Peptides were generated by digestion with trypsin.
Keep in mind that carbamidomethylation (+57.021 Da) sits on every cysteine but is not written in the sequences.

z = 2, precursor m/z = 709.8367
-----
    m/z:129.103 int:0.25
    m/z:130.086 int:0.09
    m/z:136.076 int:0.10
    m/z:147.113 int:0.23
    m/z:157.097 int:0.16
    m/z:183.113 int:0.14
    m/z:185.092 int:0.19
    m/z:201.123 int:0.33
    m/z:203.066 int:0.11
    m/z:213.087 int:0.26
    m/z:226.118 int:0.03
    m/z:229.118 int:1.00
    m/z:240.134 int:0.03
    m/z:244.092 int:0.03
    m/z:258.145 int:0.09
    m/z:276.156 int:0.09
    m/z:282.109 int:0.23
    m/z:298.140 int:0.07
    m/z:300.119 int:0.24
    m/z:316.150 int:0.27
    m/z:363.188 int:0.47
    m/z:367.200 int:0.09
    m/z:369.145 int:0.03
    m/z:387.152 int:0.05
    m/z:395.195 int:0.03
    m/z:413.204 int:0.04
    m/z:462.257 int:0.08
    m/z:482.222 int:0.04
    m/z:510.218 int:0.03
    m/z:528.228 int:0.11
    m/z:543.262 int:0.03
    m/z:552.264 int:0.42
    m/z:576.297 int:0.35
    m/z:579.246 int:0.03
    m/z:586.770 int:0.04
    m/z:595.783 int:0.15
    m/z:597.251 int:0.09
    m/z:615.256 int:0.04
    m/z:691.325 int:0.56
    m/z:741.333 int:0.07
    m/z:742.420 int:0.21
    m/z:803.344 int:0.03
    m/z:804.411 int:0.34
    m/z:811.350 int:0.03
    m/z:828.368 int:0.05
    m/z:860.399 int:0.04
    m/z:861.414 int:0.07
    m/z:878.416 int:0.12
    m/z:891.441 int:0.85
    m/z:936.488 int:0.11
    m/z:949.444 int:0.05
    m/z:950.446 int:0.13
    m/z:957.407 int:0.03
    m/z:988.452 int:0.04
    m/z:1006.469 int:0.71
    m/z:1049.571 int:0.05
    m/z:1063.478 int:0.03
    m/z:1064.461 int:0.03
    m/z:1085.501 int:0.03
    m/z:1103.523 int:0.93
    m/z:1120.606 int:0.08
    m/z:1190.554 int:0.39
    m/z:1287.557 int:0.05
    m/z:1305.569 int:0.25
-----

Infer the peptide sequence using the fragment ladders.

Precursor (2+) at m/z 709.8367: neutral mass 1417.659 Da.

With water plus a proton (19.018) as the starting point, the y ladder from the C-terminus reads:
y1 147.113: +128.095 = K
y2 276.156: +129.043 = E
y3 363.188: +87.032 = S
y4 462.257: +99.069 = V
y5 576.297: +114.040 = N
y6 691.325: +115.028 = D
y7 804.411: +113.086 = L/I
y8 891.441: +87.030 = S
y9 1006.469: +115.028 = D
y10 1103.523: +97.054 = P
y11 1190.554: +87.031 = S
y12 1305.569: +115.015 = D
Between the last y ion and the whole peptide (MH+): 113.10 = L/I

b series, read from the N-terminus, starting from a proton (1.007):
b2 229.118: +228.111 = a gap that could be D + L/I, or E + V, or M + P
b3 316.150: +87.032 = S
b4 413.204: +97.054 = P
b5 528.228: +115.024 = D
b6 615.256: +87.028 = S
b? 957.407: +342.151 = unidentified residues

With a calculated mass of 1417.657 Da, IDSPDSLDNVSEK is the matched peptide. The masses do not tell L from I, so that choice is not read from the ladders.

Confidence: very high
Assigned peaks: 147.113 = y_1, 276.156 = y_2, 363.188 = y_3, 462.257 = y_4, 576.297 = y_5, 691.325 = y_6, 804.411 = y_7, 891.441 = y_8, 1006.469 = y_9, 1103.523 = y_10, 552.264 = y_10(2+), 1190.554 = y_11, 595.783 = y_11(2+), 1305.569 = y_12, 229.118 = b_2, 316.150 = b_3, 413.204 = b_4, 528.228 = b_5, 615.256 = b_6, 957.407 = b_9, 129.103 = y_1-H2O, 130.086 = y_1-NH3, 258.145 = y_2-H2O, 988.452 = y_9-H2O, 1085.501 = y_10-H2O, 543.262 = y_10-H2O(2+), 586.770 = y_11-H2O(2+), 1287.557 = y_12-H2O, 298.140 = b_3-H2O, 395.195 = b_4-H2O, 510.218 = b_5-H2O, 597.251 = b_6-H2O, 201.123 = a_2, 157.097 = internal SP-CO, 185.092 = internal SP, 203.066 = internal DS, 213.087 = internal PD, 282.109 = internal DSP-H2O, 300.119 = internal DSP, 387.152 = internal SPDS